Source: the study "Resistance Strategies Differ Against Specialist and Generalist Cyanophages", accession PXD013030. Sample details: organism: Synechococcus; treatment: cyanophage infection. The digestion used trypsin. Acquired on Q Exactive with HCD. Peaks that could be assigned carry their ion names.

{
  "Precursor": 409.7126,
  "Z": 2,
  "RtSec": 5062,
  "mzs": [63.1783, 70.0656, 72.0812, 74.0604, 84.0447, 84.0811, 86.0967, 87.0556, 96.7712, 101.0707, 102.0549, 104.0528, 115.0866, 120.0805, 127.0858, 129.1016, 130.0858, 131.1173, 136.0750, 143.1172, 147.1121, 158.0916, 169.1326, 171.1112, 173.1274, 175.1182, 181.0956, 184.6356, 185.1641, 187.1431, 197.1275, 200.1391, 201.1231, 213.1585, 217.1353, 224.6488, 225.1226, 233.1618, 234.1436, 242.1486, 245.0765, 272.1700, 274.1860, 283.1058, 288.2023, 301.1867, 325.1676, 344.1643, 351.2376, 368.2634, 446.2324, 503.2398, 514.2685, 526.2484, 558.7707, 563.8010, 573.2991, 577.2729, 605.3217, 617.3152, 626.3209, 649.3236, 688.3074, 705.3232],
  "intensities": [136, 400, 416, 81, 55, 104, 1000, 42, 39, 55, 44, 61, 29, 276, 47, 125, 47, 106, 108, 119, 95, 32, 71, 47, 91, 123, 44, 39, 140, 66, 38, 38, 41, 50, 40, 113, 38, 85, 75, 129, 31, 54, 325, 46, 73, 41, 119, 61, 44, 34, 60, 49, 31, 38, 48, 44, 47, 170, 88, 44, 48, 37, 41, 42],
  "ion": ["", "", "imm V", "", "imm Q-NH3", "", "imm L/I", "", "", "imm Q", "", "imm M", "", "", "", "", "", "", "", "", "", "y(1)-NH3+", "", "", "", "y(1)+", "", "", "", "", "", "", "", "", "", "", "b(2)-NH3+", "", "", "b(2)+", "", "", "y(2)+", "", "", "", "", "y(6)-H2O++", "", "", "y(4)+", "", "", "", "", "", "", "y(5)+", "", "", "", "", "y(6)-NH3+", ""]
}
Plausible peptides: {"IQMGDVR": "99%"}
Elemental formula: C33H59N11O11S | Monoisotopic mass: 817.4116 Da | Mass error: -1.2 ppm | Intensity explained: 41% | Bond coverage: 4 of 6 | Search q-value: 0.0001 | Measured neutral mass: 817.411 Da | Stretches of unproven order: I1-Q2, G4-D5